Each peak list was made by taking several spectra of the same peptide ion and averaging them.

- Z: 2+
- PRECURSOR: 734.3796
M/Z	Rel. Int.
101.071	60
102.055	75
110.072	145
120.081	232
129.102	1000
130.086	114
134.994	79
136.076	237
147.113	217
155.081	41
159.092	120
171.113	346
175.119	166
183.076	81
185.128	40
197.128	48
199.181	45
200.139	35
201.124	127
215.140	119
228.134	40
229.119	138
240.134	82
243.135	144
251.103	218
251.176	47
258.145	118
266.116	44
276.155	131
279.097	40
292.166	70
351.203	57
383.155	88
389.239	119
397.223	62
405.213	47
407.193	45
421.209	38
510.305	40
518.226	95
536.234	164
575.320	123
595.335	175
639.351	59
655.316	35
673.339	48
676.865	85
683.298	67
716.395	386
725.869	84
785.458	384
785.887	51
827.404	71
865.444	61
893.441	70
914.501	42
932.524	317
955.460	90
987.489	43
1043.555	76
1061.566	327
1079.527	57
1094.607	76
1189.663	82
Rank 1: DYKEFPLWLEK
How sure: 99%
Lower-ranked matches: n/a
PTMs: none
Calculated monoisotopic mass: 1466.7446 Da
Explained intensity: 68%
Bonds covered: 9 of 10
Order not shown by the fragments: P6-L7
Interpreted peaks:
147.113: y1 +K
276.155: y2 +E
389.239: y3 +L
575.320: y4 +W
785.458: y6 +PL
932.524: y7 +F
1061.566: y8 +E
1189.663: y9 +K
595.335: y9++
676.865: y10++ +Y
279.097: b2 +DY
407.193: b3 +K
536.234: b4 +E
683.298: b5 +F
893.441: b7 +PL
1079.527: b8 +W
129.102: y1-H2O
130.086: y1-NH3
258.145: y2-H2O
1043.555: y8-H2O
518.226: b4-H2O
251.103: a2
655.316: a5
865.444: a7
725.869: prec-NH3++
215.140: int(LE-CO)
243.135: int(LE)
292.166: int(YK)
397.223: int(PLW)
405.213: int(KEF)
421.209: int(YKE)
510.305: int(PLWL)
639.351: int(PLWLE)
102.055: imm. E
120.081: imm. F
136.076: imm. Y
159.092: imm. W

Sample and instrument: Sample: Escherichia coli. Peptides were fragmented with HCD.